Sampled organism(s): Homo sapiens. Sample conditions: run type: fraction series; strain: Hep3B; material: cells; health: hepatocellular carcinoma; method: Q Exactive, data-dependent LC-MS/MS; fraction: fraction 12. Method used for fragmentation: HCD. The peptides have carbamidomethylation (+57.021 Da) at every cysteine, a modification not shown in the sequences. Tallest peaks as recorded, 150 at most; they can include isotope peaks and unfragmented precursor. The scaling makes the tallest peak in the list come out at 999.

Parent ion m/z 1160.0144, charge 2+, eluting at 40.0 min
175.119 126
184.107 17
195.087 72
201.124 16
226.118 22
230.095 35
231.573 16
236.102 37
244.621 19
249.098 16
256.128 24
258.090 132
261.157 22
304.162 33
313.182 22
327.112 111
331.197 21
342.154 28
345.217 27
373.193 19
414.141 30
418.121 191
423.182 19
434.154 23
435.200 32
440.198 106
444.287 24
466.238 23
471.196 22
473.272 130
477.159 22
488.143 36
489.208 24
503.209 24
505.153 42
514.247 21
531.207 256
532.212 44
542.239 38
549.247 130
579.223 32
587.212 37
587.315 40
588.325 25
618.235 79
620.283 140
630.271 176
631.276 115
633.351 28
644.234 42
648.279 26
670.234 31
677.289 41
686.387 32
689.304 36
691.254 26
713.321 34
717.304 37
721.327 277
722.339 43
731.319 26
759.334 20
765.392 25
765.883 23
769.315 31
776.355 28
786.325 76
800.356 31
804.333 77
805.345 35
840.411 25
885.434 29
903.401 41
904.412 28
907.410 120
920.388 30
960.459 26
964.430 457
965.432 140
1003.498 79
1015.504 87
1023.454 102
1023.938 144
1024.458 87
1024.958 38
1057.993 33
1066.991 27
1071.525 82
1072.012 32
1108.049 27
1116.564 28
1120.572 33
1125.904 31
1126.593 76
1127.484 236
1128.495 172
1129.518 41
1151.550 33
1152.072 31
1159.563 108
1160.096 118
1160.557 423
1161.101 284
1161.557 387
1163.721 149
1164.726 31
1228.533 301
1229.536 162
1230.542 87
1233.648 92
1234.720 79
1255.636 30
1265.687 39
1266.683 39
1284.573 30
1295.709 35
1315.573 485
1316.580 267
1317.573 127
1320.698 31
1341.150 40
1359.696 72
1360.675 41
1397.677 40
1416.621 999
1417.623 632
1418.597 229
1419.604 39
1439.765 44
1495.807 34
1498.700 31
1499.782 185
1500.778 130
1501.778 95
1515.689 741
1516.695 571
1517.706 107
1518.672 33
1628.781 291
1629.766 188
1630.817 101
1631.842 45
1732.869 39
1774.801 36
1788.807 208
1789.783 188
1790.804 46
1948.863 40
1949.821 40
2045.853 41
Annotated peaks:
mz,ion
175.12,y1
304.16,y2
435.20,y3
549.25,y4
620.28,y5
721.33,y6
907.41,y7
964.43,y8
1127.48,y9
1228.53,y10
1315.57,y11
1416.62,y12
1515.69,y13
1628.78,y14
1788.81,y15
1948.86,y16
2045.85,y17
1023.45,y17^2
691.25,b6
804.33,b7
903.40,b8
256.13,b3-H2O
786.33,b7-H2O
201.12,internal VT
230.10,internal PC-CO
258.09,internal PC
373.19,internal CIV
418.12,internal PCC
434.15,internal CCI
505.15,internal SPCC
531.21,internal PCCI
630.27,internal PCCIV
731.32,internal PCCIVT
532.21,internal PCCI+i
631.28,internal PCCIV+i
904.41,b8+i
965.43,y8+i
1128.50,y9+i
1229.54,y10+i
1230.54,y10+2i
1316.58,y11+i
1317.57,y11+2i
1417.62,y12+i
1516.70,y13+i
1517.71,y13+2i
Proposed sequence: VSSPCCIVTSTYGWTANMER
Certainty: very strong, 99%
Other contenders: none in contention
Molecular formula: C97H151N27O33S3
Precursor error: +0.5 ppm
Bond coverage: 17 of 19
Protein match: Heat shock protein HSP 90-beta (HSP90AB1, P08238)
Location: 585-604
Species: Homo sapiens
Precursor neutral mass: 2318.014 Da
Residues whose order the peaks leave open: V1-S3